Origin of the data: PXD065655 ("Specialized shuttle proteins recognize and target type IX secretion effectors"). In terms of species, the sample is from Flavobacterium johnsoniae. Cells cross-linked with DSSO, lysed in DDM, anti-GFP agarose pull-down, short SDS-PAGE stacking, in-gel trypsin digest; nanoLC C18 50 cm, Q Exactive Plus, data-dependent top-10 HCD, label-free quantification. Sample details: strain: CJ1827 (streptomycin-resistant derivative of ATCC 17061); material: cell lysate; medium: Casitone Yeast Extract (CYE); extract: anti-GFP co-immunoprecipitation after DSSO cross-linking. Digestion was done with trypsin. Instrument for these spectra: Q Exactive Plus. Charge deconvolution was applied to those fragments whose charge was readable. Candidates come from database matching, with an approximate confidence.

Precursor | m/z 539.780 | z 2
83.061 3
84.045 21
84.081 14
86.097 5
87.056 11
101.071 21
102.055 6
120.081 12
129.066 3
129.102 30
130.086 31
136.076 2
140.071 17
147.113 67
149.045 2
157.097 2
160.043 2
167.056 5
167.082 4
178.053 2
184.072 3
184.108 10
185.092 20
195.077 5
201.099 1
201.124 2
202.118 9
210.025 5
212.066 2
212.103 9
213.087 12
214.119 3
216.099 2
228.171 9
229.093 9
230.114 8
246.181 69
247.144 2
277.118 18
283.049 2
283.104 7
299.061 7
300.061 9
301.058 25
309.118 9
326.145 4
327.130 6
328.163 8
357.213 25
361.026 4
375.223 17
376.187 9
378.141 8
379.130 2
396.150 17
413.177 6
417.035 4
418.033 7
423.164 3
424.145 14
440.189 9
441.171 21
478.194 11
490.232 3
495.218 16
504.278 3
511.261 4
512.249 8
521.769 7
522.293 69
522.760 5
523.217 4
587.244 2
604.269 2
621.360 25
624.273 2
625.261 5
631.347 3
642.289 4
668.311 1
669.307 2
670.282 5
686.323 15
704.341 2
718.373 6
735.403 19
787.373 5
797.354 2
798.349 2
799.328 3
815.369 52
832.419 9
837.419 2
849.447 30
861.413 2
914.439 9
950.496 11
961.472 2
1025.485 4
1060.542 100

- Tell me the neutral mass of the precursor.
  M = (m/z − 1.00728) × 2 = 1077.545 Da.

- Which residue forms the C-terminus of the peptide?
  Lysine, symbol K.

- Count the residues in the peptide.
  9 residues.

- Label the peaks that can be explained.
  {"147.11": "y1", "246.18": "y2", "375.22": "y3", "522.29": "y4", "621.36": "y5", "735.40": "y6", "849.45": "y7", "950.50": "y8", "230.11": "b2", "704.34": "b6", "129.10": "y1-H2O", "130.09": "y1-NH3", "228.17": "y2-H2O", "357.21": "y3-H2O", "504.28": "y4-H2O", "718.37": "y6-NH3", "832.42": "y7-NH3", "212.10": "b2-H2O", "213.09": "b2-NH3", "326.15": "b3-H2O", "327.13": "b3-NH3", "440.19": "b4-H2O", "441.17": "b4-NH3", "686.32": "b6-H2O", "815.37": "b7-H2O", "914.44": "b8-H2O", "101.07": "a1", "202.12": "a2", "201.10": "int(NN-CO)", "214.12": "int(NV)", "216.10": "int(TN)", "229.09": "int(NN)", "247.14": "int(VF)", "277.12": "int(FE)", "328.16": "int(NNV)", "376.19": "int(VFE)", "490.23": "int(NVFE)", "84.05": "immonium E-H2O", "84.08": "immonium K-NH3", "87.06": "immonium N", "102.06": "immonium E", "120.08": "immonium F"}

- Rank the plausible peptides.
  1. QTNNVFEVK [secure]

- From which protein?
  Peptidase family M1 (SAMN05444388_101750, A0A1M5H924), residues 632 to 640.

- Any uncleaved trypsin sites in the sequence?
  Missed sites: 0.

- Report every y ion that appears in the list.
  y1, y2, y3, y4, y5, y6, y7 and y8.